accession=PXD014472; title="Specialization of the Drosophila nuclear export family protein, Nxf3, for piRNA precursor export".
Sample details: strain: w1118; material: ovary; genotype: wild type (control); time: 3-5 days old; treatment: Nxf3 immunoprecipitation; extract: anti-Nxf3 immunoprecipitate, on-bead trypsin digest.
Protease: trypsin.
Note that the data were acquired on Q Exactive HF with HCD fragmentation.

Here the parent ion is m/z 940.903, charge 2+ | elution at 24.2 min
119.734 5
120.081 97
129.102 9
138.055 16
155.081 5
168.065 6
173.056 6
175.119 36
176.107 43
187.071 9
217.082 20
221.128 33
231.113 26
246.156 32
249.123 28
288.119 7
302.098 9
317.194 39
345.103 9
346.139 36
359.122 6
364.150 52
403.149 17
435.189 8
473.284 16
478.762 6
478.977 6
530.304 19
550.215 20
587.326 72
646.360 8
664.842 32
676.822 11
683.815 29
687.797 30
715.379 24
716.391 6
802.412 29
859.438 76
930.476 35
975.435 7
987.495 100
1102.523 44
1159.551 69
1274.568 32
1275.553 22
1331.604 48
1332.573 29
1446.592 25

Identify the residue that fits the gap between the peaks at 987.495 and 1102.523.
The two peaks differ by 115.028; this matches asparagine (N) with deamidation, residue mass 115.027.

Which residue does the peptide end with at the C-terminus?
Arginine, symbol R.

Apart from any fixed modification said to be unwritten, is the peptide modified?
Yes, it bears deamidation on N7 and deamidation on N9.

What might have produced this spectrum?
FTDADGN[+0.9840]GN[+0.9840]GAGSQGGGVAAR, confident

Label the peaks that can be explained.
120.081	imm F
173.056	internal-DG
175.119	y1
187.071	internal-DA
217.082	internal-TD
221.128	a2
231.113	b2-H2O
246.156	y2
249.123	b2
288.119	internal-TDA
302.098	internal-DAD
317.194	y3
345.103	internal-DGN[+0.9840]G
346.139	b3-H2O
359.122	internal-DADG
364.150	b3
403.149	internal-TDAD
435.189	b4
473.284	y5
530.304	y6
550.215	b5
587.326	y7
715.379	y8
802.412	y9
859.438	y10
930.476	y11
987.495	y12
1102.523	y13
1159.551	y14
1274.568	y15
1331.604	y16

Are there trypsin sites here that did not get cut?
No missed sites.